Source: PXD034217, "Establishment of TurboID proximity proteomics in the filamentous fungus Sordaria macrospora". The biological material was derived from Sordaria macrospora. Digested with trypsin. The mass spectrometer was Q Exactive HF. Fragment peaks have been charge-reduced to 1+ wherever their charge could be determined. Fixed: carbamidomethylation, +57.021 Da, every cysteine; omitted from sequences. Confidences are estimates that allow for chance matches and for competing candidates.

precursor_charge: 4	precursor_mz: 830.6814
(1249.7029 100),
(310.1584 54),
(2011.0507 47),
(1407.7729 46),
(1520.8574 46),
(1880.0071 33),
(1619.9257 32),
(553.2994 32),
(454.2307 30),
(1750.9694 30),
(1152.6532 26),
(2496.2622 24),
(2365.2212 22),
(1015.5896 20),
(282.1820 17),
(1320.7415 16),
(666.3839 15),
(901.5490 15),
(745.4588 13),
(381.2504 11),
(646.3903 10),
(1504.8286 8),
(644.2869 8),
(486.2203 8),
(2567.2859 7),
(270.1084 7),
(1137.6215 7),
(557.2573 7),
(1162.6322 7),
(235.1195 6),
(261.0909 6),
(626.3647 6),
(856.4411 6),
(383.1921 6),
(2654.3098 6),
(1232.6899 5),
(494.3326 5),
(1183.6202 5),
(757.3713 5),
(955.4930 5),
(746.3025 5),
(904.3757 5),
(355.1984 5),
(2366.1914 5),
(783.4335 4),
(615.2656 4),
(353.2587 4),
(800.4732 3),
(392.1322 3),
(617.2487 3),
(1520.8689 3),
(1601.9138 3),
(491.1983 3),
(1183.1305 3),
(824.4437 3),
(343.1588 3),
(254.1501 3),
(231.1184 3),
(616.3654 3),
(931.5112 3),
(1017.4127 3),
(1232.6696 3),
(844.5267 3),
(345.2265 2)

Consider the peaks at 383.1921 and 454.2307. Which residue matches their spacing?
Observed 71.0386, residue mass 71.0371, matched to alanine (A).

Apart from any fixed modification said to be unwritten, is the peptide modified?
Yes, namely biotinylation on K11.

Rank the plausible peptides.
GDPLAVLSAMK(+226.08)MEMVISAPHNGVVSTLAVR
Match confidence: 90%
Other candidates: nothing close

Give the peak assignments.
231.1184  internal MV
235.1195  internal PH
261.0909  internal ME
270.1084  b3
282.1820  internal PLA
345.2265  y3
355.1984  a4
381.2504  internal PLAV
383.1921  b4
392.1322  internal MEM
454.2307  b5
486.2203  internal MK(+226.08)
491.1983  internal MEMV
494.3326  internal PLAVL
553.2994  b6
557.2573  internal AMK(+226.08)
615.2656  internal K(+226.08)ME
644.2869  internal SAMK(+226.08)
646.3903  y6
666.3839  b7
745.4588  y7
746.3025  internal MK(+226.08)ME
844.5267  y8
856.4411  y22+++
901.5490  y9
931.5112  y18-H2O++
955.4930  b10
1015.5896  y10
1152.6532  y11
1232.6696  y12-NH3
1249.7029  y12
1320.7415  y13
1407.7729  y14
1520.8574  y15
1601.9138  y16-H2O
1619.9257  y16
1750.9694  y17
1880.0071  y18
2011.0507  y19
2365.2212  y20
2496.2622  y21
2567.2859  y22